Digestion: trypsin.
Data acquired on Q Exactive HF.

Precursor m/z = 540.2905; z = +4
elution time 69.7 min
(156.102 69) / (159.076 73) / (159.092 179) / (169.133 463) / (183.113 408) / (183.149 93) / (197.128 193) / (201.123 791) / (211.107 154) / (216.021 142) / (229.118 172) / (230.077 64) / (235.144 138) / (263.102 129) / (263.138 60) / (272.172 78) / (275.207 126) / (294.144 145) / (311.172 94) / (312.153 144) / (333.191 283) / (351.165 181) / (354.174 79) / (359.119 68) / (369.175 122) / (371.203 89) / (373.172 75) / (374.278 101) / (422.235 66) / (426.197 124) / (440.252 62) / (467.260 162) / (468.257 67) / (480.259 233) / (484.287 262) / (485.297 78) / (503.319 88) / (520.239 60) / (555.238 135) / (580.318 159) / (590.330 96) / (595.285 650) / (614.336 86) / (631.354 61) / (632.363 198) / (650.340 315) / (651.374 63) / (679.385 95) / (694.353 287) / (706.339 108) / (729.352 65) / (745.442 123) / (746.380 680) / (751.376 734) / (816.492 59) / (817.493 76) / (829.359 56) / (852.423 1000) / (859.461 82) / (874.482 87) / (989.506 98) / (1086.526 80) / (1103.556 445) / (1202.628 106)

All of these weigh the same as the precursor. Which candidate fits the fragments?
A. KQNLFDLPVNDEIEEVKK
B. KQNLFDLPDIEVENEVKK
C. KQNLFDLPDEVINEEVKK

Choice A, KQNLFDLPVNDEIEEVKK. Matches among the b and y ions: 15 for A, 10 for B and 11 for C.

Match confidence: high
Matched peaks:
275.207	y2
311.172	internal PVN
354.174	b3-NH3
359.119	internal NDE
371.203	b3
374.278	y3
426.197	internal PVND
467.260	b4-NH3
484.287	b4
503.319	y4
555.238	internal PVNDE
614.336	b5-NH3
631.354	b5
632.363	y5
650.340	y11^2
729.352	b6-NH3
745.442	y6
746.380	b6
859.461	b7
874.482	y7
989.506	y8
1086.526	y9-NH3
1103.556	y9
1202.628	y10